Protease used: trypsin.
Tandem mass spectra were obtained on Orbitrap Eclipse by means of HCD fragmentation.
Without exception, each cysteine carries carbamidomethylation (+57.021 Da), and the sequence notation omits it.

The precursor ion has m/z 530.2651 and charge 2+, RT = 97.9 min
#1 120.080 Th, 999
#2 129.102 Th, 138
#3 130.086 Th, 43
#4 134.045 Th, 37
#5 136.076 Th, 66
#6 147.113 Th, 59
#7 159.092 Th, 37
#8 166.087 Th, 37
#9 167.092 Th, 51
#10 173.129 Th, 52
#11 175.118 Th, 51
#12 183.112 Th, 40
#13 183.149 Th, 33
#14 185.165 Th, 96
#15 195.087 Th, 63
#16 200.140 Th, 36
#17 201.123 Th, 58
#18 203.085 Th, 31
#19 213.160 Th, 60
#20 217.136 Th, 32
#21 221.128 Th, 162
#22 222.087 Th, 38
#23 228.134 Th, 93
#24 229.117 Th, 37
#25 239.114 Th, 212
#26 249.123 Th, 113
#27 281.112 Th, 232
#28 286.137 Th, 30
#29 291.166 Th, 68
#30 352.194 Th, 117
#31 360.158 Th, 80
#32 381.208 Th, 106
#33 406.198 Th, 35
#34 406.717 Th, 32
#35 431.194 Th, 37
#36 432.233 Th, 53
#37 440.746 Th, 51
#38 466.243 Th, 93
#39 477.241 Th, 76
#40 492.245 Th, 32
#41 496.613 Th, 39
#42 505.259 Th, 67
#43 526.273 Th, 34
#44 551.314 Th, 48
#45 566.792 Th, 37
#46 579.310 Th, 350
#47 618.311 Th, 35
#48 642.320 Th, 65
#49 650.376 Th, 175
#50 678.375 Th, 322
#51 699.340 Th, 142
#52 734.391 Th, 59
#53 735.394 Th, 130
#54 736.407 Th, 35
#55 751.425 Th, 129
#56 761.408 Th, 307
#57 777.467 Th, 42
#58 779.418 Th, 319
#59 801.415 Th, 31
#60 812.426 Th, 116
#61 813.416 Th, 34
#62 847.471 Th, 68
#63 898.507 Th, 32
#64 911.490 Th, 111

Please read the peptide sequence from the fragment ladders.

From precursor m/z 530.2651 and charge 2+, the neutral mass comes to 1058.516 Da.

For the y series, read from the C-terminus and start from water plus a proton (19.018):
y1 134.045: +115.027 = D
y2 281.112: +147.067 = F
y ion 699.340: +418.228 = a gap, not read here
From the final y ion to the whole peptide (MH+): 360.18 = a gap, not read here

The b series goes from the N-terminus, and its starting value is a proton (1.007):
b ion 432.233: +431.226 = a gap, not read here
b ion 579.310: +147.077 = F
b ion 678.375: +99.065 = V
b ion 779.418: +101.043 = T
The last b ion falls 262.09 short of MH+ minus water, which corresponds to maybe D + F, or M + M; order not shown

Across the two ladders, b 432.233 to the complement of y 699.340: 71.04 = A

So far the sequence reads <360.18>AFVTFD, with masses in place of the unread parts.

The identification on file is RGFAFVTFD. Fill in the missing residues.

Gap 360.18 -> RGF (360.191)
Calculated mass 1058.519 Da; observed 1058.516 Da.

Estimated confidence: near certain, 99%
Annotated peaks:
- F immonium, 120.080
- y1, 134.045
- internal VT-CO, 173.129
- internal VT-H2O, 183.112
- internal VT, 201.123
- internal TF-CO, 221.128
- internal TF, 249.123
- y2, 281.112
- b7-H2O++, 381.208
- b4, 432.233
- a5, 551.314
- b5, 579.310
- a6, 650.376
- b6, 678.375
- y6, 699.340
- a7, 751.425
- b7-H2O, 761.408
- b7, 779.418